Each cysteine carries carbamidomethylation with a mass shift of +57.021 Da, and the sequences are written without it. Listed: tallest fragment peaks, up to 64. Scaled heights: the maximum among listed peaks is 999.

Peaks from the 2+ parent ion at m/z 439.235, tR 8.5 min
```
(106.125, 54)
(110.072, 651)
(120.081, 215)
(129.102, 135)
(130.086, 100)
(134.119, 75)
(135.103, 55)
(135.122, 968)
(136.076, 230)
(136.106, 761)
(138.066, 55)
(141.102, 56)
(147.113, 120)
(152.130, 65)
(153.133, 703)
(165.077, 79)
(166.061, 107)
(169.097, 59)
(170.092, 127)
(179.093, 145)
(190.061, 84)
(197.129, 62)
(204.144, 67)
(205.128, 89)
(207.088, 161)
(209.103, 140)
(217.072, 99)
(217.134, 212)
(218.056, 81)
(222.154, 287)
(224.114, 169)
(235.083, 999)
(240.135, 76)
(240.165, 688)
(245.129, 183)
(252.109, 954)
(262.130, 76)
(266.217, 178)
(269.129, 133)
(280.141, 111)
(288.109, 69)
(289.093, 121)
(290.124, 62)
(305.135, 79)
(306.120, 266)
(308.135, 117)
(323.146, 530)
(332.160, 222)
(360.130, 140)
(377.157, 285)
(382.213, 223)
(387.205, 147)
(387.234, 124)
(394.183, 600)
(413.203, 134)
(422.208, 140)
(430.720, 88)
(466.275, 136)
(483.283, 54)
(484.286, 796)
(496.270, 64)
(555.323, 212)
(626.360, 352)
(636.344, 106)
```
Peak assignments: Imm-H = 110.072, Imm-F = 120.081, y1-H2O = 135.122, y1-NH3 = 136.106, internal AP-CO = 141.102, y1 = 153.133, internal AP = 169.097, internal HA = 209.103, internal PF-CO = 217.134, y2-H2O = 222.154, a2 = 224.114, b2-NH3 = 235.083, internal AAP = 240.135, y2 = 240.165, internal PF = 245.129, b2 = 252.109, internal HAA = 280.141, b3-H2O = 305.135, b3-NH3 = 306.120, b3 = 323.146, internal PFS = 332.160, b4-NH3 = 377.157, y7(2+) = 382.213, internal AAPF = 387.205, y3 = 387.234, b4 = 394.183, prec-NH3(2+) = 430.720, y4-H2O = 466.275, y4 = 484.286, y5 = 555.323, y6 = 626.360
Rank 1: NHAAPFSK(+6) (0.99)
PTMs: a heavy SILAC label on K8; Chemical formula: C33[13C]6H58N12O11; Cleavages seen: 7 of 7; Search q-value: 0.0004; Residues whose order the peaks leave open: none

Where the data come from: Sample organism: Mus musculus. Experimental condition: treatment: germ-free. The protease used was trypsin. The fragments were produced by HCD.